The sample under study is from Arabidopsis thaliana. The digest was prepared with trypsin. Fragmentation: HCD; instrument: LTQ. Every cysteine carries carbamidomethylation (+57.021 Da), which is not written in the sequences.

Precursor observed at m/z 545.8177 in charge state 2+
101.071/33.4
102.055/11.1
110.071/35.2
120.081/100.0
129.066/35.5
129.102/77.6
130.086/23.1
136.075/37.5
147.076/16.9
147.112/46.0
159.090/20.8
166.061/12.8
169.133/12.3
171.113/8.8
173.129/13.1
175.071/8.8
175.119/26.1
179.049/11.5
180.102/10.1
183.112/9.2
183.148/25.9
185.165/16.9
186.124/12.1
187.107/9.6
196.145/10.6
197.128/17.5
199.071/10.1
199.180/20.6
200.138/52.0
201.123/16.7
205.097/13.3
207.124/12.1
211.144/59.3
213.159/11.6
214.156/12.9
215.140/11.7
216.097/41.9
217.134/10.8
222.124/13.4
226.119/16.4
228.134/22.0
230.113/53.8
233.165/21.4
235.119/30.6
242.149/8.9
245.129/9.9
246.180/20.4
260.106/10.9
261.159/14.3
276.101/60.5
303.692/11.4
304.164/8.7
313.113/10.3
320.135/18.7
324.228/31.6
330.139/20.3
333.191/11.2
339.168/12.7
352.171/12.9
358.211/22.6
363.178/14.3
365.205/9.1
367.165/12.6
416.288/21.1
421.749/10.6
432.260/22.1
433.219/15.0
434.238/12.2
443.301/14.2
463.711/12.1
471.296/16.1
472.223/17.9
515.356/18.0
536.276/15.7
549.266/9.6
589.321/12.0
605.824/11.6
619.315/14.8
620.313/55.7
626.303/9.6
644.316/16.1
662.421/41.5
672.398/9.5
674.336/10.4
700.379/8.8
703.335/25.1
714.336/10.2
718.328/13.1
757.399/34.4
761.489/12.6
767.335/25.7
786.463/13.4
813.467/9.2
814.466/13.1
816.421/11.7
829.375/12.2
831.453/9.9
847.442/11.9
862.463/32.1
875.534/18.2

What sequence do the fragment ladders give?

The precursor, m/z 545.8177 with charge state 2+, has neutral mass 1089.621 Da.

For the y series, read from the C-terminus and start from water plus a proton (19.018):
y1 147.112: +128.094 = K
y2 246.180: +99.068 = V
y4 416.288: +170.108 = a gap that may be A + V, or G + L/I (this step gives no order)
y5 515.356: +99.068 = V
y6 662.421: +147.065 = F
y7 761.489: +99.068 = V
y8 875.534: +114.045 = N
From the last y ion to the intact peptide (MH+): 215.09 = a gap that may be N + T, or Q + S (this step gives no order)

b ladder, read from the N-terminal end, beginning with a proton (1.007):
b2 216.097: +215.090 = a gap that may be N + T, or Q + S (this step gives no order)
b3 330.139: +114.042 = N

Result: <215.090>NVFV<170.108>VK, incomplete where a mass is shown.

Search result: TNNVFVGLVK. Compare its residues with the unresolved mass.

Gap 215.090 -> TN (215.091)
Gap 170.108 -> GL (170.106)
Peptide mass: 1089.618 Da (calculated).

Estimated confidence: 99%
Marked peaks: imm F = 120.081; y1-H2O = 129.102; y1 = 147.112; b2 = 216.097; y6 = 662.421; y1-NH3 = 130.086; y4 = 416.288; y2 = 246.180; b3 = 330.139; y8 = 875.534; y5 = 515.356; y7 = 761.489; b3-NH3 = 313.113; b2-NH3 = 199.071